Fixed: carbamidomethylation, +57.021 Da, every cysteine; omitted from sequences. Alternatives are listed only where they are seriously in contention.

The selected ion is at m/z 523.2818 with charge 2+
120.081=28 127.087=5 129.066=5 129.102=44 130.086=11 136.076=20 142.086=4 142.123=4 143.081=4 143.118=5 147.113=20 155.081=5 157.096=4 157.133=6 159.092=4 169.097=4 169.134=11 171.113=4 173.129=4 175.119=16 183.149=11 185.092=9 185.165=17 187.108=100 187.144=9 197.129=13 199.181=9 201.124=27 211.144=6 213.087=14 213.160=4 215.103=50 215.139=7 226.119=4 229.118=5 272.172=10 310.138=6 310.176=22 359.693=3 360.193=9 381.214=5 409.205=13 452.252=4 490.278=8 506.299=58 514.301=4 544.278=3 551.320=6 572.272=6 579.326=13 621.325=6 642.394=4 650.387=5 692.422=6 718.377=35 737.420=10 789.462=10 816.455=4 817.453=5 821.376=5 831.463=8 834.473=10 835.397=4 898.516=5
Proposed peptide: DVLPDPVYK
Posterior probability: 99%
Chemical formula: C49H76N10O15
Error: -0.1 ppm
Matched intensity: 62%
Backbone bonds with an ion: 6 of 8
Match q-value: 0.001
Order not shown by the fragments: D1-V2, P6-V7
Interpreted peaks:
y1-H2O	129.102
y1-NH3	130.086
immonium Y	136.076
y1	147.113
int. PV-CO	169.134
int. LP-CO	183.149
int. PD-CO	185.092
int. VL-CO	185.165
a2	187.108
int. PV	197.129
int. LP	211.144
int. PD	213.087
int. VL	213.160
b2	215.103
int. PDP	310.138
y2	310.176
y6 2+	359.693
int. PVY	360.193
y4	506.299
int. PDPVY	572.272
y5	621.325
y6	718.377
y7	831.463

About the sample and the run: Proteins were proteolysed with trypsin. Fragmentation was carried out by HCD, with Q Exactive HF as the instrument.